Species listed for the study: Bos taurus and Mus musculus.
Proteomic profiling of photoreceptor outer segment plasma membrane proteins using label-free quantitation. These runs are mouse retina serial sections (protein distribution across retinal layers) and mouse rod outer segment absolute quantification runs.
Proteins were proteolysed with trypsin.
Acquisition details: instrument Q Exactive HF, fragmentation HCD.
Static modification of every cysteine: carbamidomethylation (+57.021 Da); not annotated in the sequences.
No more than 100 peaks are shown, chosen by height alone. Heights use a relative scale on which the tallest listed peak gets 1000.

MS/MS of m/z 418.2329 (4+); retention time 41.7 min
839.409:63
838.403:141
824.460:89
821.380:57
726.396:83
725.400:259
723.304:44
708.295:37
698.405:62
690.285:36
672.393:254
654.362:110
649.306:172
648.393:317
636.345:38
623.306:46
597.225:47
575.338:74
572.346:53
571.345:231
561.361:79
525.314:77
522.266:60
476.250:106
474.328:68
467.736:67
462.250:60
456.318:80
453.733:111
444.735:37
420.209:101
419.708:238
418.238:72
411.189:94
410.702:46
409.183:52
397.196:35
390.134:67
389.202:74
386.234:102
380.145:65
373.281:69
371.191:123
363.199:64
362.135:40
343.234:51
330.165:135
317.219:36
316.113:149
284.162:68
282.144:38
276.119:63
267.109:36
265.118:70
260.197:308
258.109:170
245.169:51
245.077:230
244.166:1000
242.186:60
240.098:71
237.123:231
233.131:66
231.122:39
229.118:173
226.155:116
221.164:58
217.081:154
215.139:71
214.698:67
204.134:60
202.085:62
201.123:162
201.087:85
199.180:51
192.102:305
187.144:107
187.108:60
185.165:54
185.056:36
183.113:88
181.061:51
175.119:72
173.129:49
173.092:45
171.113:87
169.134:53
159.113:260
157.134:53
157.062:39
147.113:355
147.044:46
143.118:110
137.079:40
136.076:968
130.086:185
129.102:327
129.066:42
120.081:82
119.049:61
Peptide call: IKHEDTNLASSTIIK - secure
Theoretical neutral mass: 1668.9046 Da
Precursor mass error: -1.3 ppm
Matched intensity: 22%
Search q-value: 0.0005
Marked peaks:
129.102,y1-H2O
130.086,y1-NH3
147.113,y1
187.144,y3++
242.186,b2
260.197,y2
373.281,y3
410.702,b7-H2O++
411.189,b7-NH3++
456.318,y4-H2O
467.736,b8-NH3++
474.328,y4
476.250,b8++
561.361,y5
648.393,y6
821.380,b7-NH3
838.403,b7
839.409,b7 13C
Probably mixed in: LDEAVAEAHLGK (3+, m/z 418.22): y2 204.134, b2 229.118, y3 317.219, y5 525.314, y6 654.362, y8 824.460